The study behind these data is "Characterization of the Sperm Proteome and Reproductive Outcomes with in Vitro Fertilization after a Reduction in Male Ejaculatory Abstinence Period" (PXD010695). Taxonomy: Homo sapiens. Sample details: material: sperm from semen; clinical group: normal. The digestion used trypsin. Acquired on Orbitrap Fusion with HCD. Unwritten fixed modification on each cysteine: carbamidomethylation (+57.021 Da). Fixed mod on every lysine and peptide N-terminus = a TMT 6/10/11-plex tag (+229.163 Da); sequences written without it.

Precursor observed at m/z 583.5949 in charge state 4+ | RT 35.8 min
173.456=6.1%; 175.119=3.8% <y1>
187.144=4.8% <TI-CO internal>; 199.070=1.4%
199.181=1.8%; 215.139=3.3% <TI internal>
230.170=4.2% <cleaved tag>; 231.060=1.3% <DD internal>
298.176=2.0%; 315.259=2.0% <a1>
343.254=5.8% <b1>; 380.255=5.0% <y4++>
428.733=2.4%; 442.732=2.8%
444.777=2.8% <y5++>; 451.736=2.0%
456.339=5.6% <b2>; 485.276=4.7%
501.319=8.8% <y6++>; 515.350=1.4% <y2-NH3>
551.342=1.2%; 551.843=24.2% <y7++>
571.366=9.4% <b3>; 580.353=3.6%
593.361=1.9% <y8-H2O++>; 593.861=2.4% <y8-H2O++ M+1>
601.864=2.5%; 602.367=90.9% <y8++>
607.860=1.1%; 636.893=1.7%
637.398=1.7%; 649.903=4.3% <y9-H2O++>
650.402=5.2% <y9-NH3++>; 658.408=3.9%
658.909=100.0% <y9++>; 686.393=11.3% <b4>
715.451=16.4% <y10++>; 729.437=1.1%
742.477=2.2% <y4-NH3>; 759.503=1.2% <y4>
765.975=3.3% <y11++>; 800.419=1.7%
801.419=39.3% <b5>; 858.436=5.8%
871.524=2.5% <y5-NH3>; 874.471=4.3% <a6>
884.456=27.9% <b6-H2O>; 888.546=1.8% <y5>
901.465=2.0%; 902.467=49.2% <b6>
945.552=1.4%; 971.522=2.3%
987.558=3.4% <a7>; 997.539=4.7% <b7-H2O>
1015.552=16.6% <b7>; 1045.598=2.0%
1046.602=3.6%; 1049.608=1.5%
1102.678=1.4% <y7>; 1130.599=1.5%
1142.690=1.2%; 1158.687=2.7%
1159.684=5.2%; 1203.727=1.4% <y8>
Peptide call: ILDDDTIITTLENLKR - 99%
Calculated mass: 2330.3463 Da
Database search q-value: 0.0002
From protein: Cytoplasmic dynein 1 heavy chain 1 (DYNC1H1, Q14204)
Position in protein: 3760-3775
Organism: Homo sapiens